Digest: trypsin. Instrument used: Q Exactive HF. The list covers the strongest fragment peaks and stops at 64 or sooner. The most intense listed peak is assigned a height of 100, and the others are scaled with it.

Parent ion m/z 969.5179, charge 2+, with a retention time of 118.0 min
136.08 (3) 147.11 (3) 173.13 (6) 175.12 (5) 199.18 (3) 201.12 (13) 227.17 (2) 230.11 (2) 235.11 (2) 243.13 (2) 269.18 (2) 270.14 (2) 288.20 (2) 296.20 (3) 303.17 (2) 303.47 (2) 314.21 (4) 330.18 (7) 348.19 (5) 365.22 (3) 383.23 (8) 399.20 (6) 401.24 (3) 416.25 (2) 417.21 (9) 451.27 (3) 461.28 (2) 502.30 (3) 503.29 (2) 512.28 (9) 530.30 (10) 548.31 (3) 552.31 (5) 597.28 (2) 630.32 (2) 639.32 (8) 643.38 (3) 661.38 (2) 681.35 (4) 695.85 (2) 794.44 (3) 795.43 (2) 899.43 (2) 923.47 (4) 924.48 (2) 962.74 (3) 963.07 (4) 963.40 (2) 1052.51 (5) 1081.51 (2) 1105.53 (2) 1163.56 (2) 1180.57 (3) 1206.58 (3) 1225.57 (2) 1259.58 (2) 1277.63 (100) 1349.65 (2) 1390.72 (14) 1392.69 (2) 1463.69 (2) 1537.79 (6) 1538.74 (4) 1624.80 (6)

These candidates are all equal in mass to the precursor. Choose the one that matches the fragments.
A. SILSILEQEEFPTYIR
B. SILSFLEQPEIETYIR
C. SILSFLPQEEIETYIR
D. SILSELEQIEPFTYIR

C
A count of matched b and y ions gives 9 for A, 17 for B, 19 for C and 10 for D.

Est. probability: 0.99
Annotation:
| m/z | ion |
|---|---|
| 175.12 | y1 |
| 288.20 | y2 |
| 451.27 | y3 |
| 552.31 | y4 |
| 681.35 | y5 |
| 794.44 | y6 |
| 923.47 | y7 |
| 1052.51 | y8 |
| 1180.57 | y9 |
| 1277.63 | y10 |
| 639.32 | y10^2 |
| 1390.72 | y11 |
| 695.85 | y11^2 |
| 1537.79 | y12 |
| 1624.80 | y13 |
| 201.12 | b2 |
| 314.21 | b3 |
| 401.24 | b4 |
| 548.31 | b5 |
| 1163.56 | y9-NH3 |
| 630.32 | y10-H2O^2 |
| 296.20 | b3-H2O |
| 383.23 | b4-H2O |
| 530.30 | b5-H2O |
| 643.38 | b6-H2O |
| 173.13 | a2 |
| 199.18 | internal-IL-CO |
| 227.17 | internal-IL |
| 235.11 | internal-SF |
| 243.13 | internal-EI |
| 330.18 | internal-LSF-H2O |
| 348.19 | internal-LSF |
| 136.08 | Imm-Y |